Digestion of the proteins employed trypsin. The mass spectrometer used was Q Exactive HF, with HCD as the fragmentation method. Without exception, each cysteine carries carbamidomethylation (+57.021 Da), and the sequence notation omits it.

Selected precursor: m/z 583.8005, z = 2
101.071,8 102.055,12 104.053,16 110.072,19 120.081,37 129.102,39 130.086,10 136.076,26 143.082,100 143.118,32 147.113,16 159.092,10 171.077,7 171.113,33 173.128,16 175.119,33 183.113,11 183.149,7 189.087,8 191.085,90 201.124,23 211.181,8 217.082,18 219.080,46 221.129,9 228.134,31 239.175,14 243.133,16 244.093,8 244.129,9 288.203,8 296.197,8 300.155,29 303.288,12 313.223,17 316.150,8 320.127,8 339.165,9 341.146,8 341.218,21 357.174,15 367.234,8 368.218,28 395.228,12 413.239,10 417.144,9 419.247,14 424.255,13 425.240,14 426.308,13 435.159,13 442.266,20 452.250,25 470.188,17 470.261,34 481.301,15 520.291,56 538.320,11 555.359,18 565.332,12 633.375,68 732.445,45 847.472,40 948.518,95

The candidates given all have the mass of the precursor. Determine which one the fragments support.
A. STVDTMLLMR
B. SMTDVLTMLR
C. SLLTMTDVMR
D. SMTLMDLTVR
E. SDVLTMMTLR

It is B, SMTDVLTMLR. Match counts for b and y ions: 3 for A, 11 for B, 2 for C, 5 for D and 3 for E.

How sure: 99%
Peak assignments: {"175.119": "y1", "288.203": "y2", "419.247": "y3", "520.291": "y4", "633.375": "y5", "732.445": "y6", "847.472": "y7", "948.518": "y8", "219.080": "b2", "320.127": "b3", "435.159": "b4", "417.144": "b4-18", "191.085": "a2", "316.150": "TDV internal", "104.053": "immonium M"}